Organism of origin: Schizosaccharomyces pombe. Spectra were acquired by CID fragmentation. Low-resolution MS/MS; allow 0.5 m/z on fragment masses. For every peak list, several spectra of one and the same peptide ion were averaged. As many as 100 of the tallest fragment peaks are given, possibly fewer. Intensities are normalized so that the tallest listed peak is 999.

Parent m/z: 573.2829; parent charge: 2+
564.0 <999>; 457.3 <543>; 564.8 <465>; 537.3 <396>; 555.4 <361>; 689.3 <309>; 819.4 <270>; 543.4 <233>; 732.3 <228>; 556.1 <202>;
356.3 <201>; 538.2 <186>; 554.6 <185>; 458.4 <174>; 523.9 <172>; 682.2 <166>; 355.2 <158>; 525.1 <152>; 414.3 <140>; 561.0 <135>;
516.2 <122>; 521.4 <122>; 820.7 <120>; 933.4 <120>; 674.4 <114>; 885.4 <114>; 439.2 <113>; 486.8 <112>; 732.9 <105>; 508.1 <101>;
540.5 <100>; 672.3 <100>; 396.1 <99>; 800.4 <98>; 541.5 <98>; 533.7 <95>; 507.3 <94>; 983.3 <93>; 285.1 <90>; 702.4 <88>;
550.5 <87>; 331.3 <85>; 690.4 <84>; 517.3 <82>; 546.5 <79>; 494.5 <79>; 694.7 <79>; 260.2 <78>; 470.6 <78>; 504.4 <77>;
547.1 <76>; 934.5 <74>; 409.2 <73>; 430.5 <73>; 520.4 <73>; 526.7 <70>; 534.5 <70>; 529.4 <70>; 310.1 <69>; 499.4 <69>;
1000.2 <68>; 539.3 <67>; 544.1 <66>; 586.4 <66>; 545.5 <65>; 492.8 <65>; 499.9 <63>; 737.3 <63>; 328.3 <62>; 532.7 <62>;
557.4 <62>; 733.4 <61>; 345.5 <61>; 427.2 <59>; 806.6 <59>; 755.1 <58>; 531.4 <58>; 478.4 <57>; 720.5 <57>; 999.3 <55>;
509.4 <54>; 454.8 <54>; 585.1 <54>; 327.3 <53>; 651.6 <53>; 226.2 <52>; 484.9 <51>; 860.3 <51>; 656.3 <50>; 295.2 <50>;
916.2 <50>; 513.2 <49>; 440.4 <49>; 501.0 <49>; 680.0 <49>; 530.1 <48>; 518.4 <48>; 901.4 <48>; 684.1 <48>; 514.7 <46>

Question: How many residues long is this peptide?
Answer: Length: 10 residues.

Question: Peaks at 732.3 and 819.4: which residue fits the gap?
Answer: Peak-to-peak difference 87.1; matches serine (S), residue mass 87.0.

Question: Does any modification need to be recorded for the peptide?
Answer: Negative.

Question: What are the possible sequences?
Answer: DPNSFQPVNK
Probability correct: 0.99
Runners-up: -

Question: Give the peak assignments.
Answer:
564.0 → precursor-H2O++
457.3 → y4+
689.3 → b6+
819.4 → y7+
732.3 → y6+
458.4 → y4+ M+1
414.3 → b4+
561.0 → b5+
933.4 → y8+
885.4 → b8+
439.2 → y4-H2O+
672.3 → b6-NH3+
396.1 → b4-H2O+
690.4 → b6+ M+1
934.5 → y8+ M+1
310.1 → b3-NH3+
544.1 → b5-NH3+
999.3 → b9+